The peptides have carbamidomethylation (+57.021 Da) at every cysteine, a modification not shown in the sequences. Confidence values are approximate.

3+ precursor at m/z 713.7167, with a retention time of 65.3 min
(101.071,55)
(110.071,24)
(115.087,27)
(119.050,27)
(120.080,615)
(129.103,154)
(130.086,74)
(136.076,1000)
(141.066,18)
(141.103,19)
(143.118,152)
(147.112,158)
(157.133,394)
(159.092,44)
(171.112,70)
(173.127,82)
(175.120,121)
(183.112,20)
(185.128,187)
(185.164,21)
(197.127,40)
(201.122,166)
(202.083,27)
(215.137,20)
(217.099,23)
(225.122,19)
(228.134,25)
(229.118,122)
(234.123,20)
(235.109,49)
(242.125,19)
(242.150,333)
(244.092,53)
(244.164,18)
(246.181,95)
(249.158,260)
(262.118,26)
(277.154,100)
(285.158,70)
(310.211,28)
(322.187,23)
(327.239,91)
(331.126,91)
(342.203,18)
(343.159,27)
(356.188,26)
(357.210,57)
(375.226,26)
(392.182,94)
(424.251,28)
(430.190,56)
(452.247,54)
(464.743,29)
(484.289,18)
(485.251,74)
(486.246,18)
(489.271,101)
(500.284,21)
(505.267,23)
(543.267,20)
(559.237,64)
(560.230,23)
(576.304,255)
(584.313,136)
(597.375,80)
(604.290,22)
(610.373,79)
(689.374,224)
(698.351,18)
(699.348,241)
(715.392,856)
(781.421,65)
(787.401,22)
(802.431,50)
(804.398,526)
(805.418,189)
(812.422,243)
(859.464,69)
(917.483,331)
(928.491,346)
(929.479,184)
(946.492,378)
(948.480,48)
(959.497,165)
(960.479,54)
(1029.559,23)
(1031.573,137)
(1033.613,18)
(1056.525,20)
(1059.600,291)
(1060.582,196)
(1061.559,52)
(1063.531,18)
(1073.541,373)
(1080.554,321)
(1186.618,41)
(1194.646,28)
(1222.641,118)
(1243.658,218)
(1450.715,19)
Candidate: VRDLLDFSIYLDISNEVK
Chance of being right: 0.99
Mods: none
Elemental formula: C97H155N23O31
Monoisotopic mass: 2138.1259 Da
Intensity explained: 55%
Bonds covered: 13 of 17
Protein's organism: Arabidopsis thaliana
Measured neutral mass: 2138.128 Da
Marked peaks:
120.08	b2-NH3(2+)
129.10	y1-H2O
130.09	y1-NH3
136.08	Imm-Y
147.11	y1
173.13	int(SI-CO)
183.11	int(SI-H2O)
201.12	int(SI)
202.08	int(SN)
217.10	int(FS-H2O)
229.12	int(DL)
235.11	int(FS)
244.09	int(NE)
246.18	y2
249.16	int(IY-CO)
277.15	int(IY)
331.13	int(SNE)
342.20	int(DLL)
343.16	int(NEV)
357.21	y3-H2O
375.23	y3
392.18	int(YLD)
430.19	int(DISN)
464.74	b8-H2O(2+)
484.29	b4
489.27	y4
505.27	int(IYLD)
576.30	y5
597.38	b5
689.37	y6
804.40	y7
859.46	b7
917.48	y8
928.49	b8-H2O
929.48	b8-NH3
946.49	b8
1059.60	b9
1063.53	y9-NH3
1080.55	y9
1194.65	a10
1222.64	b10

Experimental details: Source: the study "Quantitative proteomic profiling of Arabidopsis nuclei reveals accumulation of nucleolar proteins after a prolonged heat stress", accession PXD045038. The material is from Arabidopsis thaliana. The sample: strain: Col-0; material: seedling nuclei; time: 15-day-old seedlings; medium: MS medium with 1% sucrose; extract: nuclear protein extract. The digestion used trypsin. MS used: Q Exactive Plus.